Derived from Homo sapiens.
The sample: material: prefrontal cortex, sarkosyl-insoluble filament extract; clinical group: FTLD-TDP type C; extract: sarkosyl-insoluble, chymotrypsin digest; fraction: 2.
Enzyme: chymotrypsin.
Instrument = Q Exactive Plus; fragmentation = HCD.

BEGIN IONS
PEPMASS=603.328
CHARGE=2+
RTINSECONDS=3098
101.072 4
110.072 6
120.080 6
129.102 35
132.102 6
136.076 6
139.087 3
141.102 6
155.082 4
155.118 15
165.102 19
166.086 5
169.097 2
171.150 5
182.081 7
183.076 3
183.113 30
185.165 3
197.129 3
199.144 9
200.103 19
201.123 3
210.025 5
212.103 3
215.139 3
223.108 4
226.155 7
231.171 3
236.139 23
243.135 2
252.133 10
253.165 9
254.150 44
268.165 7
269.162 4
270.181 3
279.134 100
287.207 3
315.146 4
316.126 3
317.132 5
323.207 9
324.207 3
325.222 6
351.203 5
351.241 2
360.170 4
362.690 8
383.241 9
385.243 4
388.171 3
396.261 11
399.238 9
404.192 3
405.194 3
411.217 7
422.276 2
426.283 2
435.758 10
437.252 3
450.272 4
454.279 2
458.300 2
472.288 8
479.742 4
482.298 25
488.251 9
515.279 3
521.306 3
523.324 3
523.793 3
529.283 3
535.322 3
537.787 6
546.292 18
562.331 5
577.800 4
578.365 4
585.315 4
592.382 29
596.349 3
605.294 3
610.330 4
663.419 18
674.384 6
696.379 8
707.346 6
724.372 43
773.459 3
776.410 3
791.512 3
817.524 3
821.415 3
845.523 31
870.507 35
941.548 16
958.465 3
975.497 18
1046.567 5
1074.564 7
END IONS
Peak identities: y1 (132.102); y2 (231.171); y4 (385.243); y5 (482.298); y6 (596.349); b2 (243.135); b3 (399.238); b5 (610.330); b6 (724.372); b6++ (362.690); b7 (821.415); b7++ (411.217); b9 (975.497); b9++ (488.251); b10 (1074.564); b10++ (537.787); y3-H2O (270.181); b6-NH3 (707.346); b9-NH3 (958.465); b9-NH3++ (479.742); b10-NH3++ (529.283); a2 (215.139); a6 (696.379); a10 (1046.567)
Assignment: IERPNNPPGVL (confidence 0.90)
Bond coverage: 7 of 10
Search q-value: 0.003
Organism: Homo sapiens
Order not shown by the fragments: I1-E2, P4-N5, P8-G9